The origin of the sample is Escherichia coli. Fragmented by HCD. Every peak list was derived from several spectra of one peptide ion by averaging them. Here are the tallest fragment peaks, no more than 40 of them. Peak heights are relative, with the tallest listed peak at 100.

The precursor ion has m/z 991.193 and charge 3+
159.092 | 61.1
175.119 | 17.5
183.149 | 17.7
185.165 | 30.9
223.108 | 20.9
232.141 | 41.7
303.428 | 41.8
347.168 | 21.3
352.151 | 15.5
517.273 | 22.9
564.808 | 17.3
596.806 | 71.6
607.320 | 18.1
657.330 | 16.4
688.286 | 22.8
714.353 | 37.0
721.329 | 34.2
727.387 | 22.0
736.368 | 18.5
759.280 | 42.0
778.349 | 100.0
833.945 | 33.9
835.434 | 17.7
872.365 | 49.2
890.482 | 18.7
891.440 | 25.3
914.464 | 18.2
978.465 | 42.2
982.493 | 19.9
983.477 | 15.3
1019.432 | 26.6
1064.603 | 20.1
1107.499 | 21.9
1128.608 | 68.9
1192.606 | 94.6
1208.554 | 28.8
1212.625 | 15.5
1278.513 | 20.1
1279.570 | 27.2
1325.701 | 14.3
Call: IVVDKEHYEVIAGVNIPM[+15.9949]LVETLM[+15.9949]AR
Confidence: 90%
Cleavages seen: 9 of 25
Species: Escherichia coli
Residues the ladder does not order: I1-V10, A12-G13, V14-N15, P17-L19, T22-A25
Identified fragments: 175.119 = y1, 185.165 = a2, 564.808 = y10-CH4SO^2, 596.806 = y10^2, 607.320 = y5, 727.387 = b13^2, 736.368 = y6, 833.945 = b15^2, 835.434 = y7, 890.482 = b16^2, 1128.608 = y10-CH4SO, 1192.606 = y10, 1212.625 = b10, 1325.701 = b11